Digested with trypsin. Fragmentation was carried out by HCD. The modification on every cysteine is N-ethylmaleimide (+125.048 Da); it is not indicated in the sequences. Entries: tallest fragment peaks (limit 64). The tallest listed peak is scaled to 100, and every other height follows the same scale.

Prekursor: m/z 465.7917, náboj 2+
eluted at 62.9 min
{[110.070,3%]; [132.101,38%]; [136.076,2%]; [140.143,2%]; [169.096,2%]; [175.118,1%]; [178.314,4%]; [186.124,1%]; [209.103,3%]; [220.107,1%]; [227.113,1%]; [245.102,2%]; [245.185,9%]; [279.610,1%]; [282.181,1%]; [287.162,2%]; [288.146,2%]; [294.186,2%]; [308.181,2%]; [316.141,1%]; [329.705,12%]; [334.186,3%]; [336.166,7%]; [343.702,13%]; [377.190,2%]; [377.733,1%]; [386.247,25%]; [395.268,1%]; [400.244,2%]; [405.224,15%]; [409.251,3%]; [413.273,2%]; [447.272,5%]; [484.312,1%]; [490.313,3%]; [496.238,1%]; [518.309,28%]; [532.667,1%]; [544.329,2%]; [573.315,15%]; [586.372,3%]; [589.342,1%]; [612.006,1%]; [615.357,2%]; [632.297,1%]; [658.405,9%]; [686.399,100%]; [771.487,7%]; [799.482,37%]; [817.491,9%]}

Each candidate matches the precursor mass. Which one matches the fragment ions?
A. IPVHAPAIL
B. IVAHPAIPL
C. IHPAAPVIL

Selected: A, IPVHAPAIL. Matched b and y ions by option: 14 for A, 8 for B and 8 for C.

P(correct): 0.99
Marked peaks: 132.101 [y1], 245.185 [y2], 413.273 [y4], 484.312 [y5], 817.491 [y8], 409.251 [y8^2+], 447.272 [b4], 518.309 [b5], 615.357 [b6], 308.181 [b6^2+], 686.399 [b7], 343.702 [b7^2+], 799.482 [b8], 400.244 [b8^2+], 395.268 [y4-18], 490.313 [a5], 658.405 [a7], 771.487 [a8], 169.096 [int(AP)], 209.103 [int(HA)], 282.181 [int(PAI)], 334.186 [int(PVH)], 377.190 [int(HAPA)], 405.224 [int(PVHA)], 573.315 [int(PVHAPA)], 110.070 [Imm-H]